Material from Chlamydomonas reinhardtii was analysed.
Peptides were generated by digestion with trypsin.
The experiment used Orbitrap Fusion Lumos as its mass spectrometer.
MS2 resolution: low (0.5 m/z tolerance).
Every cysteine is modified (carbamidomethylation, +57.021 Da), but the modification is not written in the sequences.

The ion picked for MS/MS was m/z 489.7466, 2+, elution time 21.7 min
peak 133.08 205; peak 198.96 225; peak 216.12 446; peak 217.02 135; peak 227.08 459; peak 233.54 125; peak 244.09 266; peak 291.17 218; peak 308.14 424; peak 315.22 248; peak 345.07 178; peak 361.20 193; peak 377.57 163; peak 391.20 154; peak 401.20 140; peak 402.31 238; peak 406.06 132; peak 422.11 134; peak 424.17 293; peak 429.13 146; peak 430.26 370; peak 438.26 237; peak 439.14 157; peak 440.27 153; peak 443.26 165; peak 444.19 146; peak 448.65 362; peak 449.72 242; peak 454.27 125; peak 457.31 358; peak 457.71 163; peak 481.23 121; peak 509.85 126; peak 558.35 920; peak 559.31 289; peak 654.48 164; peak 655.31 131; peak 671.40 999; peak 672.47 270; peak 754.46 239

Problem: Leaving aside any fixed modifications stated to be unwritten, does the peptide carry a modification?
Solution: Yes, the peptide has oxidation on M2.

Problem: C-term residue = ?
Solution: Lysine, i.e. K.

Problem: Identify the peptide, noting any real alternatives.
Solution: {"CM(+15.99)ITGRPK": "98%"}

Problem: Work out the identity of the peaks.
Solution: a1 (133.08); y2 (244.09); b2 (308.14); y4 (457.31); y5 (558.35); y5 isotope (559.31); y6 (671.40); y6 isotope (672.47)

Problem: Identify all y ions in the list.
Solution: y2, y4, y5 and y6.

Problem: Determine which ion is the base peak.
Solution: m/z 671.40 = y6; the last 6 residues (ITGRPK), charge 1+.

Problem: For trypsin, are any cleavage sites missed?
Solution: Missed sites: 0.